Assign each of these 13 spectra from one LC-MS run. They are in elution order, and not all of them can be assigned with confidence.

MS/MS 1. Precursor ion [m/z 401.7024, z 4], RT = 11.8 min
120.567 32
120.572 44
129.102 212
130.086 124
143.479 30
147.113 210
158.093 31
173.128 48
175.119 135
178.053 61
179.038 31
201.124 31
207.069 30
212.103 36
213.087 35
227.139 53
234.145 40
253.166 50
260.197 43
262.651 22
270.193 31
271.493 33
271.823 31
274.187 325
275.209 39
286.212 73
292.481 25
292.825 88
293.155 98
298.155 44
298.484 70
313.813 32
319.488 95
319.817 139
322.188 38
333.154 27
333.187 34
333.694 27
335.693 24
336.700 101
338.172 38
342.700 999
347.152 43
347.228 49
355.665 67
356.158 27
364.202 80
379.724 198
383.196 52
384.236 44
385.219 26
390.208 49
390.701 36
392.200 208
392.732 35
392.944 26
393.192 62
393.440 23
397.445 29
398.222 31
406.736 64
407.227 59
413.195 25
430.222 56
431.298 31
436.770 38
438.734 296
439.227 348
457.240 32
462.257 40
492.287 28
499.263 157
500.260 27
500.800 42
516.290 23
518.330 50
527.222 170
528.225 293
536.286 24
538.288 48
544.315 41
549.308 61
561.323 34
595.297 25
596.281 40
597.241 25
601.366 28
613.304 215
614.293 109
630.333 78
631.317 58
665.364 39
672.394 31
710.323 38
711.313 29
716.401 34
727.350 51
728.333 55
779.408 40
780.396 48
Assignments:
y8^2: 438.734
b5: 613.304
y1-18: 129.102
y1: 147.113
b4: 499.263
y1-17: 130.086
y8^3: 292.825
b6-18^2: 355.665
y8-64^2: 406.736
y8-17^2: 430.222
b6: 728.333
b2-17: 253.166
y5: 518.330
y7^2: 390.208
b5-18^2: 298.155
b3: 384.236
b5-17: 596.281
y7: 779.408
y6: 665.364
y2: 275.209
b6-18: 710.323
y6^2: 333.187
y4: 431.298
b2: 270.193
p-17^4: 397.445
b6-17: 711.313
y6-64: 601.366
b6-17^2: 356.158
b7^2: 413.195
b5-18: 595.297
First choice: IRNDNN[Deamidated]PNM[Oxidation]SGVKK
Reliability: weak, 45%
Could also be: IRNDNNPN[Deamidated]M[Oxidation]SGVKK [very weak, 30%]; IRNDN[Deamidated]NPNM[Oxidation]SGVKK [very weak, 15%]
Positional isomers that this scan does not fully resolve.
Precursor neutral mass: 1602.780 Da

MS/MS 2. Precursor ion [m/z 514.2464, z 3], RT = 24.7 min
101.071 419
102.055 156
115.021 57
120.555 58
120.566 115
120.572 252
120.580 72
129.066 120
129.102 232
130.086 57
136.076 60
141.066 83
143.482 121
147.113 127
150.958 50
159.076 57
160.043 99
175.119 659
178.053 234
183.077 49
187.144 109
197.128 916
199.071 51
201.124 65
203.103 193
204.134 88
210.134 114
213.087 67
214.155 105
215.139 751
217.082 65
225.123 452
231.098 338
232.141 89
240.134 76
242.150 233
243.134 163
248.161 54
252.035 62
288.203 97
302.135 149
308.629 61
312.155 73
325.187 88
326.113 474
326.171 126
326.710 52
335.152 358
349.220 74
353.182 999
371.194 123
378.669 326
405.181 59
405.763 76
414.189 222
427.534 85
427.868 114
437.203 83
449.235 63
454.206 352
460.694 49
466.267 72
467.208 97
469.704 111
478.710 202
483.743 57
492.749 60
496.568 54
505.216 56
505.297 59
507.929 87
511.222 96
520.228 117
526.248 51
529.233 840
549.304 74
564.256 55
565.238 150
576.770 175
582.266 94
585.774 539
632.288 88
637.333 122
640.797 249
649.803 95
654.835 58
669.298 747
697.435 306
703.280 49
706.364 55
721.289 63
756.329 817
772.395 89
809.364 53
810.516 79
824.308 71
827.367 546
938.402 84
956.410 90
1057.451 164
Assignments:
b3-18: 353.182
y9^2: 529.233
y6: 756.329
a2: 215.139
y5: 669.298
y1: 175.119
y7: 827.367
y10^2: 585.774
y2: 326.113
b2-18: 225.123
immonium Q: 101.071
y5^2: 335.152
y3: 454.206
int(TE): 231.098
y6^2: 378.669
y11-18^2: 640.797
int(LQ): 242.150
y7^2: 414.189
y8^2: 478.710
int(TE-28): 203.103
y10-18^2: 576.770
y9: 1057.451
b2: 243.134
a1: 102.055
y4-17: 565.238
int(TEA): 302.135
b3: 371.194
y9-18^2: 520.228
y8-18^2: 469.704
int(LQ-28): 214.155
y11^2: 649.803
y4: 582.266
y8: 956.410
y8-18: 938.402
int(AS-18): 141.066
b4-18: 466.267
int(TE-18): 213.087
y7-18^2: 405.181
int(AS): 159.076
y4-18: 564.256
y7-18: 809.364
First choice: ELQLTEASSQKC[Trioxidation]R
Reliability: strong, 90%
Precursor mass error: -1.6 ppm
Precursor neutral mass: 1539.717 Da

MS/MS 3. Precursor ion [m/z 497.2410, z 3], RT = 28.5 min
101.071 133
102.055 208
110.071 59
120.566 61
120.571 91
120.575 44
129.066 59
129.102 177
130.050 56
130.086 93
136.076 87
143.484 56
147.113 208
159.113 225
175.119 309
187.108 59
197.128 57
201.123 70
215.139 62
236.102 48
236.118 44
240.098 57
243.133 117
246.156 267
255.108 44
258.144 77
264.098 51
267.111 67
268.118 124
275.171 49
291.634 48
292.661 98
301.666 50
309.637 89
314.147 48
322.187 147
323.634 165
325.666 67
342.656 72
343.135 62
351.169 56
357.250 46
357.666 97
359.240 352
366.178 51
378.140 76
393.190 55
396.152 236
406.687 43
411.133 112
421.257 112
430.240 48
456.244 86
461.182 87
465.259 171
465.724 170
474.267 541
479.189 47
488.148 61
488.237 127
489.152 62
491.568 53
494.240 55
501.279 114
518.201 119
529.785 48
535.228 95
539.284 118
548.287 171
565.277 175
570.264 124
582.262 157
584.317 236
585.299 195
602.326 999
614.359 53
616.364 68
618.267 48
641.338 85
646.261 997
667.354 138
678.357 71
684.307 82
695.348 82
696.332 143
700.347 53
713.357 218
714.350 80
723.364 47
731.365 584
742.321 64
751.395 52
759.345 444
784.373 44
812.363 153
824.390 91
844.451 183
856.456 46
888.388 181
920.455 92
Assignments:
y5: 602.326
b5: 646.261
y6: 731.365
y4: 474.267
b6: 759.345
y3: 359.240
y1: 175.119
y2: 246.156
y5-18: 584.317
y6-18: 713.357
immonium E: 102.055
y5-17: 585.299
y7: 844.451
b7: 888.388
b5^2: 323.634
b5-64: 582.262
immonium Q: 101.071
b4: 518.201
int(LE): 243.133
y5-18^2: 292.661
b7-64: 824.390
b3: 461.182
b6-64: 695.348
b6-17: 742.321
int(LE-28): 215.139
a1: 130.050
p-17^3: 491.568
y5^2: 301.666
b2: 314.147
a5: 618.267
First choice: [Acetyl]-DRM[Oxidation]GQLEQDIAR
Reliability: moderate, 80%
Precursor neutral mass: 1488.701 Da

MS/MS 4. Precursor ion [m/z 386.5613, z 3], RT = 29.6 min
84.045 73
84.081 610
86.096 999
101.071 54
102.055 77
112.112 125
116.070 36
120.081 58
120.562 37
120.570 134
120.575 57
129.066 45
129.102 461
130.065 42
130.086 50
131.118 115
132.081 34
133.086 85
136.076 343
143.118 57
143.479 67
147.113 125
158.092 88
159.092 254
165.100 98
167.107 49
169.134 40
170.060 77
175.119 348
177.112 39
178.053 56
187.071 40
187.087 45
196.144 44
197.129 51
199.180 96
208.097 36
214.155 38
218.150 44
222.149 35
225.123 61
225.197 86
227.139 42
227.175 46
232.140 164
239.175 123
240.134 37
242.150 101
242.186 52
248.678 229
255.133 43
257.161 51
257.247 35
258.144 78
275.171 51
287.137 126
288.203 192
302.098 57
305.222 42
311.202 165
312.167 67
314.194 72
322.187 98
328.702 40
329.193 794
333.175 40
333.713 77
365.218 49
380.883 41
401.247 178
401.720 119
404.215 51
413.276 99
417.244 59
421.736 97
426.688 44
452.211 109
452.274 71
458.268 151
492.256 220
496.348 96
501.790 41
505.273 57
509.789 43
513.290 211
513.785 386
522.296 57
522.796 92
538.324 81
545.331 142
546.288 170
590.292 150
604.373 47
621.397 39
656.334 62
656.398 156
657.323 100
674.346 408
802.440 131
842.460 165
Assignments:
immonium L/I: 86.096
immonium K-17: 84.081
y5: 674.346
y8-17^2: 513.785
y1: 175.119
y8-18^2: 513.290
y2: 288.203
y4: 546.288
y7^2: 458.268
y6: 802.440
y6^2: 401.720
b2: 242.150
y5-17: 657.323
y8^2+i: 522.796
y1-17: 158.092
immonium E: 102.055
immonium E-18: 84.045
y5-18: 656.334
b2-17: 225.123
y3: 417.244
y8^2: 522.296
immonium Q: 101.071
a2: 214.155
First choice: LQLKQEEIR isolated at M+1
Reliability: very strong, 99%
Precursor neutral mass: 1156.662 Da (M+1 peak)

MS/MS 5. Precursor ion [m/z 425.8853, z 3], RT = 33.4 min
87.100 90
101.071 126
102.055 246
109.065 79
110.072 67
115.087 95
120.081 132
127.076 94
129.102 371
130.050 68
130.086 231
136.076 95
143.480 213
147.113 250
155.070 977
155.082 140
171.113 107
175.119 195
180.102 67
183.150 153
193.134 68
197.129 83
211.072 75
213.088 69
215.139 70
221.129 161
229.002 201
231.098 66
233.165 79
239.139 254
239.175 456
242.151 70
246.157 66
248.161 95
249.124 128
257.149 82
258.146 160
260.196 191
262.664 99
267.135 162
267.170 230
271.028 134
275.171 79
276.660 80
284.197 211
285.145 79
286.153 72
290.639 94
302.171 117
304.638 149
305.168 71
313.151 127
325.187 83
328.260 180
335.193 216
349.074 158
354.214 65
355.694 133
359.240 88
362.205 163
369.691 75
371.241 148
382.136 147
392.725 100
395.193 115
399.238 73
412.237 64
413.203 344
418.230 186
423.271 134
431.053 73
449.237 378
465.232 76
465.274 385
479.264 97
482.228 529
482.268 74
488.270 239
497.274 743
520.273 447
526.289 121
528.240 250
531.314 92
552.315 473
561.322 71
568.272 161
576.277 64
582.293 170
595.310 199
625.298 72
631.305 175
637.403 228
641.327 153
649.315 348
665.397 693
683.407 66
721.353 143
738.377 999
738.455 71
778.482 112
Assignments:
y5: 520.273
y4: 449.237
y1-18: 129.102
y6: 649.315
b3: 413.203
y1: 147.113
immonium E: 102.055
y1-17: 130.086
y6-18: 631.305
y3: 362.205
b2-18: 267.135
y2-17: 258.146
immonium Q: 101.071
b4: 526.289
b3-18: 395.193
a2: 257.149
b2: 285.145
y2: 275.171
First choice: [Acetyl]-ELQLTEASSQK
Reliability: moderate, 75%
Precursor neutral mass: 1274.634 Da

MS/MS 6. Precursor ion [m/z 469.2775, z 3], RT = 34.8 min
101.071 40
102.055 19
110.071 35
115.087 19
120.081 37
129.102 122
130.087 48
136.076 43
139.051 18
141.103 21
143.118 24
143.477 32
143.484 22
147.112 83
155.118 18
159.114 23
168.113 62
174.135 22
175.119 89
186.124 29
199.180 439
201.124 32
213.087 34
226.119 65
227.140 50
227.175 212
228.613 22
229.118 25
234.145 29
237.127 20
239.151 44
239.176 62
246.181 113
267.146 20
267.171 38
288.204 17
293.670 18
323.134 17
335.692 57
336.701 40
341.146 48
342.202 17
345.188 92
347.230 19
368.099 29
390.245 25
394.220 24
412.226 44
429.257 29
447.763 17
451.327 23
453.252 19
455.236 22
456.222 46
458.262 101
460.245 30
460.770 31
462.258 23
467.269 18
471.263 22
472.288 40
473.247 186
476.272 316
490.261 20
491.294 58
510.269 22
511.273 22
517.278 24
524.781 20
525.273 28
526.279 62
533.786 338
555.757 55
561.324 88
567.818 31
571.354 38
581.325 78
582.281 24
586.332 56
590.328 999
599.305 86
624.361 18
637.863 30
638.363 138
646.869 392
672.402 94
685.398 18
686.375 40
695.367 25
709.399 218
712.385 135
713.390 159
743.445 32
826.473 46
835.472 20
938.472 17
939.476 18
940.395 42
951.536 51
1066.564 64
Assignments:
y10^2: 590.328
a2: 199.180
y11^2: 646.869
y9^2: 533.786
y8^2: 476.272
y6: 709.399
b2: 227.175
y5: 638.363
y1-18: 129.102
int(TSR): 345.188
y1: 147.112
y10-18^2: 581.325
y9: 1066.564
y4: 491.294
y8: 951.536
y1-17: 130.087
immonium F: 120.081
int(ID-28): 201.124
y11-18^2: 637.863
y9-17^2: 525.273
y3: 390.245
int(ID): 229.118
y9-18^2: 524.781
y8-18^2: 467.269
y7^2: 447.763
int(LID): 342.202
First choice: ILIDGK[Carbamidomethyl]AFTSRK
Reliability: strong, 90%
Precursor mass error: +1.3 ppm
Precursor neutral mass: 1404.811 Da

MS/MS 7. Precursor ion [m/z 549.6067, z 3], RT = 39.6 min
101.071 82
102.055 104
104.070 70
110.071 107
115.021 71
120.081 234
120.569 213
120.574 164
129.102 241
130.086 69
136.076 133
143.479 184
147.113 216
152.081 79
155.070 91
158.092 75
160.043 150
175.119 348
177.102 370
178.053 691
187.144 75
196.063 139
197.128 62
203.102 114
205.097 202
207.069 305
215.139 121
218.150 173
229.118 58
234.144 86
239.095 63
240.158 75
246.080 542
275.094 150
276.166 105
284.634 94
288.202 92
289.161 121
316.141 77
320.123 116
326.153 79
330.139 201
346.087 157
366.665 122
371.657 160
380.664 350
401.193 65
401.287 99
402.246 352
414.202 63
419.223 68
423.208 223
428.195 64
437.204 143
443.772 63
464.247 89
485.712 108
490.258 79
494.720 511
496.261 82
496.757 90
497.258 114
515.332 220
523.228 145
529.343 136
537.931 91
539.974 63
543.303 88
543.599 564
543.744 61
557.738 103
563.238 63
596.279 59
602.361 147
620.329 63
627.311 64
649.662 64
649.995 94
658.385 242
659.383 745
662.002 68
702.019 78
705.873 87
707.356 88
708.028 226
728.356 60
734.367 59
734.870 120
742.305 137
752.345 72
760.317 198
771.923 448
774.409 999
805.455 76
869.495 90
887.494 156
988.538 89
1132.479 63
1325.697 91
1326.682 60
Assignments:
p-18^3: 543.599
y3: 402.246
y1: 175.119
y4: 515.332
b7: 760.317
y7: 887.494
y5: 602.361
b9^2: 523.228
b7-18: 742.305
immonium Y: 136.076
y2: 289.161
a1: 102.055
b10-18^2: 557.738
y1-17: 158.092
b10: 1132.479
First choice: EAPYDPSK[Acetyl]DSILNR
Reliability: weak, 40%
Precursor neutral mass: 1645.798 Da

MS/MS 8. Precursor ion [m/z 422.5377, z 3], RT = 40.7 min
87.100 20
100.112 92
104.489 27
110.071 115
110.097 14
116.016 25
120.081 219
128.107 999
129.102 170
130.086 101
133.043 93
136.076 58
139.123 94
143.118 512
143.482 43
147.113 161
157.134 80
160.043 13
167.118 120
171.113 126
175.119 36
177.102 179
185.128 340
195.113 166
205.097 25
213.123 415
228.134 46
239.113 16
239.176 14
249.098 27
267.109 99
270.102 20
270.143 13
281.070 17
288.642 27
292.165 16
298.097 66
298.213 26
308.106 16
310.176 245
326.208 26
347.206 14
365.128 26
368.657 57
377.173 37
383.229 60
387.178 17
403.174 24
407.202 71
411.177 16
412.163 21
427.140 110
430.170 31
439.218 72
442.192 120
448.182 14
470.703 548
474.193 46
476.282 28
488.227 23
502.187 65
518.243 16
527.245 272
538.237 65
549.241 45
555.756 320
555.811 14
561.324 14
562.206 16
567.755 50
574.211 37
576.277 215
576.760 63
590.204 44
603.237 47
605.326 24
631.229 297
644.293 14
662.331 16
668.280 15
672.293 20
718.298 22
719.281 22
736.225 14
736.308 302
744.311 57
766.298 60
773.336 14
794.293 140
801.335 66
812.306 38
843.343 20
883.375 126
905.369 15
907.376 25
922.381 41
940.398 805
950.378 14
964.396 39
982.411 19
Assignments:
a1: 128.107
y7: 940.398
y7^2: 470.703
int(GI-28): 143.118
b2: 213.123
a2: 185.128
y9^2: 555.756
y5: 736.308
y8^2: 527.245
y2: 310.176
immonium F: 120.081
y4: 576.277
int(GF-28): 177.102
y1-18: 129.102
b2-18: 195.113
y1: 147.113
y6: 883.375
int(GI): 171.113
y6^2: 442.192
immonium H: 110.071
int(C[Carbamidomethyl]HE): 427.140
y1-17: 130.086
int(HE): 267.109
immonium C(cam): 133.043
y3: 439.218
int(C[Carbamidomethyl]H): 298.097
int(GFC[Carbamidomethyl]H): 502.187
b4: 383.229
immonium Y: 136.076
y5^2: 368.657
int(GIG): 228.134
int(C[Carbamidomethyl]HEY): 590.204
y7-18: 922.381
int(FC[Carbamidomethyl]HE): 574.211
int(HEY): 430.170
int(HE-18): 249.098
y4^2: 288.642
int(GFC[Carbamidomethyl]): 365.128
b3: 326.208
a3: 298.213
int(GF): 205.097
y5-17: 719.281
y5-18: 718.298
int(HEY-18): 412.163
int(C[Carbamidomethyl]H-28): 270.102
int(HE-28): 239.113
y8-18^2: 518.243
int(FC[Carbamidomethyl]): 308.106
y2-18: 292.165
First choice: [Acetyl]-IGIGFC[Carbamidomethyl]HEYK
Reliability: strong, 85%
Precursor mass error: +0.2 ppm
Precursor neutral mass: 1264.591 Da

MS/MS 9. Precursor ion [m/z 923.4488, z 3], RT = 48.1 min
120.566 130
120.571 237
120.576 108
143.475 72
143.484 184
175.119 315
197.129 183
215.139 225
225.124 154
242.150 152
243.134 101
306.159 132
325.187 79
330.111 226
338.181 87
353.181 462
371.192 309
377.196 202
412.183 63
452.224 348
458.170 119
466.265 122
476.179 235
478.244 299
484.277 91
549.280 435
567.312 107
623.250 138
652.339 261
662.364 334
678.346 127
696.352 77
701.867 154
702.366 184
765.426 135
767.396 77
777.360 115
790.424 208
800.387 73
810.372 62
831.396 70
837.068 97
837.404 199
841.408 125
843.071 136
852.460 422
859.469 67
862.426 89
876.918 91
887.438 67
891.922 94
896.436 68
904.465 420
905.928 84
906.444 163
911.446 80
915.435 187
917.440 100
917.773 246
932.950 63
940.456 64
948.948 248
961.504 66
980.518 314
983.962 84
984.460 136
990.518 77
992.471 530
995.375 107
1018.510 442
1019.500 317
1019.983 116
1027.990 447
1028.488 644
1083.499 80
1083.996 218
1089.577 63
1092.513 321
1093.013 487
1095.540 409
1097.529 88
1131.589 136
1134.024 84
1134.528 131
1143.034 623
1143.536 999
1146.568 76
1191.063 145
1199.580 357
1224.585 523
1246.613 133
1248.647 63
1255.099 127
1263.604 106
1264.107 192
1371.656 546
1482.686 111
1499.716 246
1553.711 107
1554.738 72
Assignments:
y20^2+i: 1143.536
y18^2+i: 1028.488
y20^2: 1143.034
y17^2: 992.471
y19^2+i: 1093.013
b3-18: 353.181
y18^2: 1027.990
y9: 1018.510
y5: 549.280
y8: 904.465
y21^2: 1199.580
y6: 662.364
y19^2: 1092.513
y1: 175.119
b3: 371.192
y4: 478.244
y16^2: 948.948
p-17^3: 917.773
a2: 215.139
y19-17^2: 1083.996
y7: 790.424
y3: 377.196
y22^2+i: 1264.107
y12^2+i: 702.366
y12^2: 701.867
b2-18: 225.124
int(LQ): 242.150
y21-17^2: 1191.063
y17-17^2+i: 984.460
y10: 1131.589
y11: 1246.613
y2: 306.159
y20-17^2: 1134.528
y22-17^2: 1255.099
y14^2: 841.408
b4-18: 466.265
y13^2: 777.360
b5-18: 567.312
y13: 1553.711
y22^2: 1263.604
b2: 243.134
p-18^3: 917.440
b4: 484.277
y17-17^2: 983.962
y20-18^2: 1134.024
y19-18^2: 1083.499
b6-18: 696.352
b7-18: 767.396
y15-18^2: 896.436
y8-17: 887.438
b14-18^2: 810.372
First choice: ELQLTEASSQKC[Trioxidation]RDLNNQLATAMR
Reliability: strong, 90%
Precursor mass error: +0.6 ppm
Precursor neutral mass: 2767.325 Da

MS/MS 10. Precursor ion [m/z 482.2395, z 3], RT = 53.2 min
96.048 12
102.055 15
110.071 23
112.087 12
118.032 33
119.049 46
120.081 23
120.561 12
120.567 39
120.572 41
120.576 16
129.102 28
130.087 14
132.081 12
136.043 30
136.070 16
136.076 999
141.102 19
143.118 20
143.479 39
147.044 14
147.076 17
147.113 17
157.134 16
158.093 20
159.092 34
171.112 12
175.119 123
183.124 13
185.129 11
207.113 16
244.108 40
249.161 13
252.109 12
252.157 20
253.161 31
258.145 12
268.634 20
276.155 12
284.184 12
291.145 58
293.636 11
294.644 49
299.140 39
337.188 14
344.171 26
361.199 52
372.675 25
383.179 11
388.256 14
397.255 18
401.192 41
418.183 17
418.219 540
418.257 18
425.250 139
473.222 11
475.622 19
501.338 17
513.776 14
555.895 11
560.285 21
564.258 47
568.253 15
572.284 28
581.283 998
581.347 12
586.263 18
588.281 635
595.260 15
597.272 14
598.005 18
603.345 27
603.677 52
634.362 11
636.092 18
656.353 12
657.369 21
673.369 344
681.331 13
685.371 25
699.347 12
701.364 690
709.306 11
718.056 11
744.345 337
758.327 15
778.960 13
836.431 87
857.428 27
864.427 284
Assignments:
immonium Y: 136.076
y4: 581.283
b5: 701.364
b4: 588.281
y3: 418.219
a5: 673.369
y5: 744.345
b6: 864.427
y1: 175.119
a6: 836.431
y4^2: 291.145
y2: 361.199
b4^2: 294.644
y4-17: 564.258
y3-17: 401.192
int(GW): 244.108
immonium W: 159.092
y6: 857.428
y2-17: 344.171
y5^2: 372.675
a4: 560.285
y1-17: 158.093
immonium E: 102.055
immonium R-17: 112.087
First choice: [Acetyl]-RLEM[Oxidation]IYYGWR
Reliability: moderate, 65%
Precursor neutral mass: 1443.697 Da

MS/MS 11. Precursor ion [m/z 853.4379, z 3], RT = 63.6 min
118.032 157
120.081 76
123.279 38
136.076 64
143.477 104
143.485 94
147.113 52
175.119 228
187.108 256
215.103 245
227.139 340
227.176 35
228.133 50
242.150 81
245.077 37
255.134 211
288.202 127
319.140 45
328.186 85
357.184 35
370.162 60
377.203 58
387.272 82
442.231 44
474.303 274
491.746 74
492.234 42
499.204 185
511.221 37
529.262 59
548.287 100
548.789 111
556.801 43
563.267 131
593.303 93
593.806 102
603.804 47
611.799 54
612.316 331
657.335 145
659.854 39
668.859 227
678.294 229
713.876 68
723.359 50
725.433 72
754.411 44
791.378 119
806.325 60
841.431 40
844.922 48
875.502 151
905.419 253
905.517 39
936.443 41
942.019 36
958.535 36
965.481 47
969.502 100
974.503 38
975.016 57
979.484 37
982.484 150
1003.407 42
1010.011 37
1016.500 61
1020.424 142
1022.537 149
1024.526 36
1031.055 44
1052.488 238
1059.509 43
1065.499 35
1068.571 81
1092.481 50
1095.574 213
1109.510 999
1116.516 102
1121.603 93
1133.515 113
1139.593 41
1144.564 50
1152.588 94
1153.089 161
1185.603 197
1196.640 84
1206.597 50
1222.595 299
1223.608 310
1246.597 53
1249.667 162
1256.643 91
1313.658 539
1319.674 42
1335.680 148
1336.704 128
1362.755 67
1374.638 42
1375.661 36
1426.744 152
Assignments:
y10: 1109.510
a2: 227.139
b10^2: 612.316
y11+i: 1223.608
y11: 1222.595
int(VD-28): 187.108
y8: 905.419
int(VD): 215.103
y9: 1052.488
y6: 678.294
b11^2: 668.859
b9: 1095.574
b2: 255.134
b4: 499.204
y20^2+i: 1153.089
b8: 982.484
y12: 1335.680
y5: 563.267
b11: 1336.704
y7: 791.378
b9^2+i: 548.789
b9^2: 548.287
y20^2: 1152.588
int(QL): 242.150
immonium F: 120.081
b8^2: 491.746
b3: 370.162
y3: 377.203
y11^2: 611.799
y1: 147.113
b21^2: 1206.597
int(IN): 228.133
y10-17: 1092.481
b10-17^2: 603.804
int(GFN): 319.140
y4: 492.234
b11-17: 1319.674
b11-18^2: 659.854
int(DE): 245.077
int(LL): 227.176
First choice: [Delta:H(2)C(2)]-EVDEINKQLQLLGFNIDADTEK
Reliability: strong, 90%
Precursor mass error: +0.3 ppm
Precursor neutral mass: 2557.292 Da

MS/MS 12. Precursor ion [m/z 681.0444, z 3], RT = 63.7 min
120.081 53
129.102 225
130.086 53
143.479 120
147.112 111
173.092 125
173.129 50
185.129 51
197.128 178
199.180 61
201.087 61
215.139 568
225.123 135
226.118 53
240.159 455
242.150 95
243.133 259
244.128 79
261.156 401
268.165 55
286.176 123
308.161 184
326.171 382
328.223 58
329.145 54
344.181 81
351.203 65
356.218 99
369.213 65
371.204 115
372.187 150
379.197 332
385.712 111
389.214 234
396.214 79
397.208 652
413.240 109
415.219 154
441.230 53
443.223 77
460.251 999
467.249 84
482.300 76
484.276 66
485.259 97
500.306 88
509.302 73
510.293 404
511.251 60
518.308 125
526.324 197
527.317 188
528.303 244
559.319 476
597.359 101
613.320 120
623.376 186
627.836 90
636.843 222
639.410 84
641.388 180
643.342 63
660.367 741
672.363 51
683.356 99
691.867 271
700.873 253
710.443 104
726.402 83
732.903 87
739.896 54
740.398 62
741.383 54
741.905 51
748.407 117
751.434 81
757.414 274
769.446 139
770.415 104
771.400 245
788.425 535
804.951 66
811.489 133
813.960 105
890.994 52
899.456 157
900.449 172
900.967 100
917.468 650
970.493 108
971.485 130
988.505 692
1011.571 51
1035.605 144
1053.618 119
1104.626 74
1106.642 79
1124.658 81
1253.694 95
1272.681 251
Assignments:
y4: 460.251
y6: 660.367
y9: 988.505
y8: 917.468
int(LT): 215.139
y7: 788.425
y5: 559.319
y2: 261.156
int(ELT-18): 326.171
int(EL): 243.133
y7-17: 771.400
y3: 389.214
y1-18: 129.102
b9^2: 527.317
int(LT-18): 197.128
y8-17: 900.449
y8-18: 899.456
int(ELTA): 415.219
y3-17: 372.187
int(EL-18): 225.123
y9-17: 971.485
b9-18^2: 518.308
int(TA): 173.092
int(LTA): 286.176
y3-18: 371.204
y7-18^2: 385.712
y1: 147.112
y9-18: 970.493
y7-18: 770.415
int(LQ): 242.150
b13-18^2: 732.903
int(ELT): 344.181
b10: 1124.658
y2-17: 244.128
y4-17: 443.223
y6-17: 643.342
int(AE): 201.087
int(LTA-18): 268.165
int(AEQ): 329.145
y1-17: 130.086
b16^2: 890.994
int(AL): 185.129
b13^2: 741.905
First choice: KELTALLQK[Formyl]AEQTVAQNK
Reliability: moderate, 70%
Could also be: K[Formyl]ELTALLQKAEQTVAQNK [very weak, 15%]
Positional isomers that this scan does not fully resolve.
Precursor neutral mass: 2040.111 Da

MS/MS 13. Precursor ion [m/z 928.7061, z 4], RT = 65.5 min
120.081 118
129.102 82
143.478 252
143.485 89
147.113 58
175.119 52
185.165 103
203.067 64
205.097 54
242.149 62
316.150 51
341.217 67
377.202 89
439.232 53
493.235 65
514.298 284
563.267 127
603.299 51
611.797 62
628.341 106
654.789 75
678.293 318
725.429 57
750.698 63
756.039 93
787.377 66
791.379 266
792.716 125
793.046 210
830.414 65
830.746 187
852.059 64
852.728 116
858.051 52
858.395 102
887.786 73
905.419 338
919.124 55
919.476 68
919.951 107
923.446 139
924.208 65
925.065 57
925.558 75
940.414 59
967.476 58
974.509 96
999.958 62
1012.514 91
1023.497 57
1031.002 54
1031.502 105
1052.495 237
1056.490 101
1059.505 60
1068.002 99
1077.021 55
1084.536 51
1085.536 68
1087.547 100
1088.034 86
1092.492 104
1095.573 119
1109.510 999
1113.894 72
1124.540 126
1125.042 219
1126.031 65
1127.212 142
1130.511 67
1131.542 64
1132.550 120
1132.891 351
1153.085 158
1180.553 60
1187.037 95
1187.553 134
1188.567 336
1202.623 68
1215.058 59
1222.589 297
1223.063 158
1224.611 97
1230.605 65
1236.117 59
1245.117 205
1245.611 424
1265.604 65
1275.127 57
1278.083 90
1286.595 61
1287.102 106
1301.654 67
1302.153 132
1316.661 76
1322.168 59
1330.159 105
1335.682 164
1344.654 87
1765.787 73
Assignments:
y10: 1109.510
b22^2+i: 1245.611
y30^3+i: 1132.891
y8: 905.419
b21^2: 1188.567
y6: 678.293
y11: 1222.589
y7: 791.379
y9: 1052.495
b20^2+i: 1125.042
b21^3+i: 793.046
b22^2: 1245.117
b22^3+i: 830.746
y12: 1335.682
b23^2+i: 1302.153
y5: 563.267
b20^2: 1124.540
b21^3: 792.716
y30^3: 1132.550
immonium F: 120.081
b24^2: 1330.159
y10-17: 1092.492
b19^2: 1068.002
y3: 377.202
y1-18: 129.102
b12^2: 654.789
b23^2: 1301.654
p-17^4: 924.208
b22^3: 830.414
b2: 203.067
y11^2: 611.797
int(QL): 242.149
b22-18^2: 1236.117
y23-17^2: 1322.168
y1: 147.113
int(GF): 205.097
y28^3: 1084.536
b3: 316.150
First choice: SDIGSADNYQKEVDEINKQLQLLGFNIDADTEK isolated at M+1
Reliability: very weak, 35%
Could also be: SDIGSADNYQKEVDEINKQLQ[Deamidated]LLGFNIDADTEK [very weak, 25%]; SDIGSADNYQKEVDEIN[Deamidated]KQLQLLGFNIDADTEK [very weak, 20%]
Precursor neutral mass: 3710.795 Da (M+1 peak)

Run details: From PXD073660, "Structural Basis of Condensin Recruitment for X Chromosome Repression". Species sampled: Caenorhabditis elegans. The sample: treatment: BS3 cross-linking; dose: 0.5 mM BS3; extract: in-gel trypsin digest of cross-linked bands. Digestion protease: trypsin. Tandem mass spectra were obtained on Orbitrap Ascend.